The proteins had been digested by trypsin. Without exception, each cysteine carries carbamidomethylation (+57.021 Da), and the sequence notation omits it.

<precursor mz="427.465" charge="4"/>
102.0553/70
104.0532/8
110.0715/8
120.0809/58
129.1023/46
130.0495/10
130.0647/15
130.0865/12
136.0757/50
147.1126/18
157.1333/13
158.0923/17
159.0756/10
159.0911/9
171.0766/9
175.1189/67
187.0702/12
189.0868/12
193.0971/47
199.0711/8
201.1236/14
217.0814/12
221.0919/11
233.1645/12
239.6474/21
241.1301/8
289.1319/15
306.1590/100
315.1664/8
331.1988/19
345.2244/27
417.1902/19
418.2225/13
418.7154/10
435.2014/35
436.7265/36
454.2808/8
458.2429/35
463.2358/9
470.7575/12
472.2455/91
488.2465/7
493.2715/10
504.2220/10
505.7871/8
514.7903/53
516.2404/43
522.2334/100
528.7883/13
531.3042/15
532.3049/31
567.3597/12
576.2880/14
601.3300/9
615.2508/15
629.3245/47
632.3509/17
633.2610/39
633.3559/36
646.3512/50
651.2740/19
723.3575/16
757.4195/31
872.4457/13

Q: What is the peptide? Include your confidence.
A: TREELKDALESEMR
Probability: 99%

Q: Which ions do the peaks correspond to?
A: {"y1": 175.1189, "y2": 306.1590, "y3": 435.2014, "y4": 522.2334, "y5": 651.2740, "b4": 516.2404, "b5": 629.3245, "b5^2+": 315.1664, "b6": 757.4195, "b7": 872.4457, "b7^2+": 436.7265, "b8^2+": 472.2455, "b9^2+": 528.7883, "y1-NH3": 158.0923, "y2-NH3": 289.1319, "y3-H2O": 417.1902, "y4-H2O": 504.2220, "y5-H2O": 633.2610, "b2-NH3": 241.1301, "b8-H2O^2+": 463.2358, "a4": 488.2465, "a5": 601.3300, "int DA-CO": 159.0756, "int DA": 187.0702, "int ES-CO": 189.0868, "int ES-H2O": 199.0711, "int ES": 217.0814, "Imm-E": 102.0553, "Imm-M": 104.0532}

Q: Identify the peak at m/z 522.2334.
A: It is y4 at m/z 522.2334: the last 4 residues (SEMR), charge 1+.

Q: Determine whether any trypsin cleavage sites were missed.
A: Total missed: 2 (after R2 and K6).